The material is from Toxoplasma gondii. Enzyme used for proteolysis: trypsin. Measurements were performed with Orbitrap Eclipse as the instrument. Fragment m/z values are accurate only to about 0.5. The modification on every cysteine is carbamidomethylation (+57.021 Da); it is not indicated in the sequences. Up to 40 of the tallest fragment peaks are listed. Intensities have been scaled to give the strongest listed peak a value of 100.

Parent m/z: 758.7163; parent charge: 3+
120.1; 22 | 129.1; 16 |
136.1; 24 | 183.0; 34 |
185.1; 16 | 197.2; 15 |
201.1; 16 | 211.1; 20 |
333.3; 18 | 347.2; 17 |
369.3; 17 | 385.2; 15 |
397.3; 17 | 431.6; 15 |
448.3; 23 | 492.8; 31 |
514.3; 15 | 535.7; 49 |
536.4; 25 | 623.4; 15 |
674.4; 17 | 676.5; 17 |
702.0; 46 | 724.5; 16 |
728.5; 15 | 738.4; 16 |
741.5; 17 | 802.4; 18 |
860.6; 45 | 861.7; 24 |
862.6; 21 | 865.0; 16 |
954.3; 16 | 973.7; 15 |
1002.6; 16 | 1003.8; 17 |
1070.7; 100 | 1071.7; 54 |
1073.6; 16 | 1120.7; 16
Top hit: STVENGEDTSALPLGELLN[+0.9840]SVK [0.90]
Chemical formula: C96H160N24O39
Calculated mass: 2273.1275 Da
Precursor mass error: -0.2 ppm
Backbone bonds with an ion: 6 of 21
Source protein: Uncharacterized protein (TGME49_295420, A0A125YIK6)
Organism: Toxoplasma gondii
Fragment assignments: 1070.7 y10; 1071.7 y10 iso1; 535.7 y10²⁺; 860.6 y8; 861.7 y8 iso1; 448.3 y4; 333.3 y3; 674.4 y6; 1073.6 b11-H2O; 1002.6 b10-H2O; 129.1 y1-H2O; 973.7 y9; 514.3 b5-NH3